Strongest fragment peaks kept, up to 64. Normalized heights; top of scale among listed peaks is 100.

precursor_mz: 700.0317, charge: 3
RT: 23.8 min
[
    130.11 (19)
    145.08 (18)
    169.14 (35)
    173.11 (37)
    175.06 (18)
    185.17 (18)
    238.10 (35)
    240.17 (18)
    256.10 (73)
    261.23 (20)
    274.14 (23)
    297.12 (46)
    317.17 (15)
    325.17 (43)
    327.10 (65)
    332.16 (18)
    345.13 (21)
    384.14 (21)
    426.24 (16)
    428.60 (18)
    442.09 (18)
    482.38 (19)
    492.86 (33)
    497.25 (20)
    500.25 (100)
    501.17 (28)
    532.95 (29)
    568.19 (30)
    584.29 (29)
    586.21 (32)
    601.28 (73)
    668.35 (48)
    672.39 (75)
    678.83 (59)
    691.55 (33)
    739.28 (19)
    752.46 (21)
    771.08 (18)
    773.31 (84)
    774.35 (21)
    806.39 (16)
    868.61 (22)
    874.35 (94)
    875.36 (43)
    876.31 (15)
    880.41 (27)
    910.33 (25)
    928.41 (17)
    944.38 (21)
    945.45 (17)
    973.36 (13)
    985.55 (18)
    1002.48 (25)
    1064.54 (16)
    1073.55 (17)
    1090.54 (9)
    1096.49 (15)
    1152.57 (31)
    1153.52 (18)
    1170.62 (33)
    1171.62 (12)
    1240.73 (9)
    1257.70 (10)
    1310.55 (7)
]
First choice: ATTAPVQTASPAQTTATPAAGGK
How sure: confident, 99%
Mods: none
Share of listed intensity explained: 57%
Backbone bonds with an ion: 15 of 22
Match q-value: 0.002
Observed mass: 2097.073 Da
Termini: one end was not made by the enzyme
Stretches of unproven order: A1-T2, V6-A9, P18-A19, G21-K23
Fragment ions:
y1-NH3 130.11
a2 145.08
b2 173.11
b3-H2O 256.10
y3 261.23
b3 274.14
a4 317.17
b4-H2O 327.10
y4 332.16
b4 345.13
b5 442.09
y6 500.25
y6 iso1 501.17
y7-NH3 584.29
y13²⁺ 586.21
y7 601.28
y8 672.39
b8-H2O 752.46
y9 773.31
y9 iso1 774.35
y19-H2O²⁺ 868.61
y10 874.35
y10 iso1 875.36
b10 928.41
y11 1002.48
y12 1073.55
b12 1096.49
y13 1170.62
y13 iso1 1171.62
y14 1257.70
y15-H2O 1310.55

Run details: Enzyme used for proteolysis: trypsin. These are HCD spectra acquired on Orbitrap Fusion. Fragment tolerance: 0.5 m/z.